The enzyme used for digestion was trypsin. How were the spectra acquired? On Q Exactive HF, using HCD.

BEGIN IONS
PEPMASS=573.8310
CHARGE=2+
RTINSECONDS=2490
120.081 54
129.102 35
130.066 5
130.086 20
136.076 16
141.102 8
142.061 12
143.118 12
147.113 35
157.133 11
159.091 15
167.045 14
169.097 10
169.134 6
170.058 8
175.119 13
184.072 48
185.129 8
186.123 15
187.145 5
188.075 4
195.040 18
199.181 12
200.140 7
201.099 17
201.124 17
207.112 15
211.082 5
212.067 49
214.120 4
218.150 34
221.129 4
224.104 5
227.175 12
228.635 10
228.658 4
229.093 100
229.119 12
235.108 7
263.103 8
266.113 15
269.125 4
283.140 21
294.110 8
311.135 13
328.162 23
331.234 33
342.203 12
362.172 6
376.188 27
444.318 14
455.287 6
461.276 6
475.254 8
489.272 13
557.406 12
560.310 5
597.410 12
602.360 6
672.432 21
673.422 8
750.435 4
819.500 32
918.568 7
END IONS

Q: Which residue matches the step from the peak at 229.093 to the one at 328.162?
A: gap=99.069; residue=valine (V); residue mass=99.068

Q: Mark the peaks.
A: b_2 = 229.093, immonium F = 120.081, b_2-NH3 = 212.067, y_1-H2O = 129.102, y_1 = 147.113, y_2 = 218.150, y_3 = 331.234, y_7 = 819.500, internal FDI = 376.188, b_3 = 328.162, y_6 = 672.432, y_1-NH3 = 130.086, a_2 = 201.099, y_2-NH3 = 201.124, internal NV-CO = 186.123, y_4 = 444.318, internal FDII = 489.272, b_3-NH3 = 311.135, internal II = 227.175, internal DII = 342.203, internal DI = 229.119, internal II-CO = 199.181, y_5 = 557.406, internal LA-CO = 157.133, internal VFDI = 475.254, internal FD = 263.103, internal LA = 185.129, y_2-H2O = 200.140, y_8 = 918.568, internal FD-CO = 235.108, internal VFD = 362.172, internal DIIL = 455.287, b_2-H2O = 211.082, internal NV = 214.120

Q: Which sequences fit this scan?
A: NNVFDIILAK
Assignment confidence: 99%

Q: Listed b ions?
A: b2 and b3.

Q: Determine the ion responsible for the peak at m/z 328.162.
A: That's b_3 at m/z 328.162, in other words the first 3 residues (NNV), charge 1+.

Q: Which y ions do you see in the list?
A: y1, y2, y3, y4, y5, y6, y7 and y8.